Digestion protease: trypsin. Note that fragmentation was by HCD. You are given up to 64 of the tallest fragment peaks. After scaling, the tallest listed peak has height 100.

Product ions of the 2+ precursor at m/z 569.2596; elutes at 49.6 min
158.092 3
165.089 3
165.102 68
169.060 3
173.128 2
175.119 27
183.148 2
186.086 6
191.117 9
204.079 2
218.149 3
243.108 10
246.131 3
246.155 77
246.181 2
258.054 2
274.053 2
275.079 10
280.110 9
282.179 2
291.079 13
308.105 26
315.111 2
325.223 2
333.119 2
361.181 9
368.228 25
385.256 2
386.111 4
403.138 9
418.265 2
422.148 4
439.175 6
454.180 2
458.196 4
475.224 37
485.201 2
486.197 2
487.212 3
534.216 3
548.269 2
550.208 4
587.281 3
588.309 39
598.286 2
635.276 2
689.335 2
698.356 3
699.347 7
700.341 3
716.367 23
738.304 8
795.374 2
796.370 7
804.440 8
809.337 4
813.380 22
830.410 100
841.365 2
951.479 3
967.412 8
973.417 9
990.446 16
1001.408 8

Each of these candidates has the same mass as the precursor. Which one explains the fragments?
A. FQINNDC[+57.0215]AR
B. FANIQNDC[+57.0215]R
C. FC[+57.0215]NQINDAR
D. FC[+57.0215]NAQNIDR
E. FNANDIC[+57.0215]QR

Option C, FC[+57.0215]NQINDAR. The b and y ion matches total 3 for A, 2 for B, 11 for C, 6 for D and 2 for E.

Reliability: 99%
Fragment ions: 158.092: y1-NH3 | 175.119: y1 | 243.108: int(NQ) | 246.155: y2 | 275.079: int(C[+57.0215]N) | 280.110: a2 | 308.105: b2 | 361.181: y3 | 403.138: int(C[+57.0215]NQ) | 422.148: b3 | 458.196: y4-NH3 | 475.224: y4 | 487.212: y8-NH3++ | 550.208: b4 | 588.309: y5 | 698.356: y6-H2O | 699.347: y6-NH3 | 716.367: y6 | 813.380: y7-NH3 | 830.410: y7 | 973.417: y8-NH3 | 990.446: y8
Likely interfering peptide: GQM[+15.9949]SADLTVAK, charge 2, m/z 568.79; its peaks: 186.086: b2 | 218.149: y2 | 333.119: b3 | 418.265: y4 | 804.440: y8 | 951.479: y9